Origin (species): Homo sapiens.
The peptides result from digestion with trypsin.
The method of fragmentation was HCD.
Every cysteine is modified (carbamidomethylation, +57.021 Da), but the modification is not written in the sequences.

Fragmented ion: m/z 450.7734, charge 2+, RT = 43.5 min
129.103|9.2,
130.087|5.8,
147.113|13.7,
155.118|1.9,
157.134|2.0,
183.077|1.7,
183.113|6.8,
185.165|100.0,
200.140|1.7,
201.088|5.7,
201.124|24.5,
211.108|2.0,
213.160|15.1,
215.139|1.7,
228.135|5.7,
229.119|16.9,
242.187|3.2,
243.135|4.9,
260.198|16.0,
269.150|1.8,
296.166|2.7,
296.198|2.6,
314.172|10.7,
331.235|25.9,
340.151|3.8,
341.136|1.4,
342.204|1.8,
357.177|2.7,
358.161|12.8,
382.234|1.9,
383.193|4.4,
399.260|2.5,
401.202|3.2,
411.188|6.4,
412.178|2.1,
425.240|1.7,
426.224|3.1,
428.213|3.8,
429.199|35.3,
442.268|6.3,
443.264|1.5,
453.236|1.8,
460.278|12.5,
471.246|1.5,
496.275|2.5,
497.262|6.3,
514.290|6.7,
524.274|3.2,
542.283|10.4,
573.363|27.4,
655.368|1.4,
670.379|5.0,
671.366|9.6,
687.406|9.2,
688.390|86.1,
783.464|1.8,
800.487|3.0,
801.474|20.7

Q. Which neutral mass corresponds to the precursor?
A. M = (m/z − 1.00728) × 2 = 899.532 Da.

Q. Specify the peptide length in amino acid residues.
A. Residue count: 8.

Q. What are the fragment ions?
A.
y1+ +K	147.113
y2+ +L	260.198
y3+ +A	331.235
y4+ +E	460.278
y5+ +L	573.363
y6+ +N(deam)	688.390
y7+ +L	801.474
b2+ +VL	213.160
y1-H2O+	129.103
y1-NH3+	130.087
y2-H2O+	242.187
y4-H2O+	442.268
y6-H2O+	670.379
y6-NH3+	671.366
y7-H2O+	783.464
a2+	185.165
int(EA-H2O)	183.077
int(EA)	201.088
int(LN(deam)-CO)	201.124
int(LE-CO)	215.139
int(LN(deam))	229.119
int(LE)	243.135
int(LEA)	314.172
int(N(deam)LE-H2O)	340.151
int(LN(deam)L)	342.204
int(N(deam)LE)	358.161
int(N(deam)LEA)	429.199
int(LN(deam)LE)	471.246

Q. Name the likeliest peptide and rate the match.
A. VLN(deam)LEALK
Confidence: 95%
Runners-up: none in contention

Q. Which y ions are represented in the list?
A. y1, y2, y3, y4, y5, y6 and y7.

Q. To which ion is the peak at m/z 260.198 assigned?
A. m/z 260.198 is due to y2+, that is, the last 2 residues (LK), charge 1+.

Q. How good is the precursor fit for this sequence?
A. Computed m/z 450.7737, giving -0.6 ppm error.

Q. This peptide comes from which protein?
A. DENN domain-containing protein 10 (DENND10, Q8TCE6), residues 326 to 333; the same sequence is also encoded elsewhere (other genes: 1).